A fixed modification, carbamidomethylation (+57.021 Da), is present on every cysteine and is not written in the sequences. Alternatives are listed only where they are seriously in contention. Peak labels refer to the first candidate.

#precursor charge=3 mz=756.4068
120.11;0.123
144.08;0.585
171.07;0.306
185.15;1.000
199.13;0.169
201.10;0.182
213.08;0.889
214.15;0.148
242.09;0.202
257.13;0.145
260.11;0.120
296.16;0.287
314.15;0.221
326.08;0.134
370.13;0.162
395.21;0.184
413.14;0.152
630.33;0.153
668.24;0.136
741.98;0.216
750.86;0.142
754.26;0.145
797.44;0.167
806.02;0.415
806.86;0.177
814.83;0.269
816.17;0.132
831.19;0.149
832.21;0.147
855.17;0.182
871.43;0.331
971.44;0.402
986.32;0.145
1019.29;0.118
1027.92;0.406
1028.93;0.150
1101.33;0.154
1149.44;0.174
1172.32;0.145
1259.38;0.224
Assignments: 260.11 (y2), 754.26 (y6), 855.17 (y7), 986.32 (y8), 1101.33 (y9), 1172.32 (y10), 1259.38 (y11), 630.33 (y11^2), 750.86 (y13^2), 871.43 (y15^2), 971.44 (y17^2), 1027.92 (y18^2), 213.08 (b2), 326.08 (b3), 413.14 (b4), 242.09 (y2-H2O), 395.21 (b4-H2O), 185.15 (a2), 814.83 (y14^2 or b15^2)
Call: VLLSLIQQISADMTNHNELK, 99%
PTMs: none; Formula: C98H167N27O32S; Calculated monoisotopic mass: 2266.1991 Da; Explained intensity: 56%; Cleavages seen: 12 of 19; Protein match: Enhancer of mRNA-decapping protein 4 homolog (Ge-1, Q9VKK1); Organism: Drosophila melanogaster; Neutral mass: 2266.199 Da

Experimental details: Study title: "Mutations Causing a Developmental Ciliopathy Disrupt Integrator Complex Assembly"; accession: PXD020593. Organisms in this study: Drosophila melanogaster and Homo sapiens. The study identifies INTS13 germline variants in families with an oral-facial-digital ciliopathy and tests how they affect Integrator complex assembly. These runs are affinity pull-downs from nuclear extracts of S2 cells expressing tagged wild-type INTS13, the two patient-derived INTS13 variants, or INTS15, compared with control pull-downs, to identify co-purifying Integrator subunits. Conditions of this sample: strain: S2. For digestion, trypsin was used. The instrument used was Orbitrap Fusion. Expect fragment mass errors of up to 0.5 m/z.